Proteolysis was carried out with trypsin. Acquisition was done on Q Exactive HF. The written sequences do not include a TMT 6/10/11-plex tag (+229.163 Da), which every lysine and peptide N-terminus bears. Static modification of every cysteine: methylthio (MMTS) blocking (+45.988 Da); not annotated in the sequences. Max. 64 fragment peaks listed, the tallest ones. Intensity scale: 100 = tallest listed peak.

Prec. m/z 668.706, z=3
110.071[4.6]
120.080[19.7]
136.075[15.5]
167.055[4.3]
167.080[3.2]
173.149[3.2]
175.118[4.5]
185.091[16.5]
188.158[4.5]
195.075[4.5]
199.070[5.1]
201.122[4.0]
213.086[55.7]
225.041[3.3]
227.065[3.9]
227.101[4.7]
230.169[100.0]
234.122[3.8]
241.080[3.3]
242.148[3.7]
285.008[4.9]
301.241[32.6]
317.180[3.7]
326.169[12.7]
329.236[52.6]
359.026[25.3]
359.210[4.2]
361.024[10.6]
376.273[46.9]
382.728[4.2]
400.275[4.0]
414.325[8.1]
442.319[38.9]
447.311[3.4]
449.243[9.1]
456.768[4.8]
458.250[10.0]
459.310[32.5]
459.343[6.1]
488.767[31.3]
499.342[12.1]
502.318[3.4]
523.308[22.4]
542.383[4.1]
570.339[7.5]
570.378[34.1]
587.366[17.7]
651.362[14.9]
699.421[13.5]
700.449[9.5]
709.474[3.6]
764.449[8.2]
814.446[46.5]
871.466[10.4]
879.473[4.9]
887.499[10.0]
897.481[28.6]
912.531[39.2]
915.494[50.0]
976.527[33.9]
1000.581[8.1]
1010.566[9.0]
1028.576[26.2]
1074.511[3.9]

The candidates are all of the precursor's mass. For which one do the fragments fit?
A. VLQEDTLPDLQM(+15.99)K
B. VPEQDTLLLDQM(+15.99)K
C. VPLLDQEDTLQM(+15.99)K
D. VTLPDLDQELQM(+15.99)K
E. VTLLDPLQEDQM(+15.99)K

Selected: A, VLQEDTLPDLQM(+15.99)K.

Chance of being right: 0.99
Identified fragments: 376.273: y1, 523.308: y2, 651.362: y3, 764.449: y4, 382.728: y4(2+), 879.473: y5, 976.527: y6, 488.767: y6(2+), 329.236: b1, 442.319: b2, 570.378: b3, 699.421: b4, 814.446: b5, 915.494: b6, 1028.576: b7, 459.310: y2-CH4SO, 587.366: y3-CH4SO, 700.449: y4-CH4SO, 912.531: y6-CH4SO, 456.768: y6-CH4SO(2+), 897.481: b6-H2O, 1010.566: b7-H2O, 301.241: a1, 414.325: a2, 542.383: a3, 887.499: a6, 1000.581: a7, 185.091: int. PD-CO, 213.086: int. PD, 242.148: int. LQ, 326.169: int. LPD, 230.169: cleaved tag